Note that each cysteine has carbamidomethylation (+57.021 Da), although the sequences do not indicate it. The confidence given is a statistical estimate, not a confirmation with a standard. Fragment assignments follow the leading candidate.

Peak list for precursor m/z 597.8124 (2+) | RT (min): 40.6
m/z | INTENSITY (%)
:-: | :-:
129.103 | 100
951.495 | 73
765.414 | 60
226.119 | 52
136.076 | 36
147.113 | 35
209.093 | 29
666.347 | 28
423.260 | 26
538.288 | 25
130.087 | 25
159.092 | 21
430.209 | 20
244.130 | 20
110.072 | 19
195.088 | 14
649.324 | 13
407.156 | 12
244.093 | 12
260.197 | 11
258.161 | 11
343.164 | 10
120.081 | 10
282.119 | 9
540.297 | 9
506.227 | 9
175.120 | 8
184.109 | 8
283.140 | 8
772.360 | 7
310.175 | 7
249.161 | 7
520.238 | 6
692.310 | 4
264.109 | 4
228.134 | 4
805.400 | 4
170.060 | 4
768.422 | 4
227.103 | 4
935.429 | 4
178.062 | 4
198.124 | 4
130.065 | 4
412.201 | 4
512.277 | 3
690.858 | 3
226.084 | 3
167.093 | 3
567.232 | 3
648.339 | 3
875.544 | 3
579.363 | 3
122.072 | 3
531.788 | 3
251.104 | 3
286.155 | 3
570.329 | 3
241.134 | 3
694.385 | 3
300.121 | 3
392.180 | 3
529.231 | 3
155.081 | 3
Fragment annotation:
| m/z | ion |
|---|---|
| 147.113 | y1 |
| 260.197 | y2 |
| 423.260 | y3 |
| 538.288 | y4 |
| 666.347 | y5 |
| 765.414 | y6 |
| 951.495 | y7 |
| 540.297 | y8++ |
| 244.130 | b2 |
| 430.209 | b3 |
| 772.360 | b6 |
| 935.429 | b7 |
| 129.103 | y1-H2O |
| 130.087 | y1-NH3 |
| 648.339 | y5-H2O |
| 649.324 | y5-NH3 |
| 531.788 | y8-NH3++ |
| 226.119 | b2-H2O |
| 227.103 | b2-NH3 |
| 412.201 | b3-H2O |
| 228.134 | internal VQ |
| 244.093 | internal QD |
| 258.161 | internal WV-CO |
| 286.155 | internal WV |
| 343.164 | internal VQD |
| 392.180 | internal DYI |
| 407.156 | internal QDY |
| 506.227 | internal VQDY |
| 520.238 | internal QDYI |
| 136.076 | imm Y |
| 159.092 | imm W |
Likeliest peptide: DKWVQDYIK (confidence 99%)
Modifications: none
Formula: C56H83N13O16
Calculated mass: 1193.6081 Da
Explained intensity: 77%
Precursor neutral mass: 1193.610 Da

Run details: Source organism: Homo sapiens. Precursor fragmentation: HCD.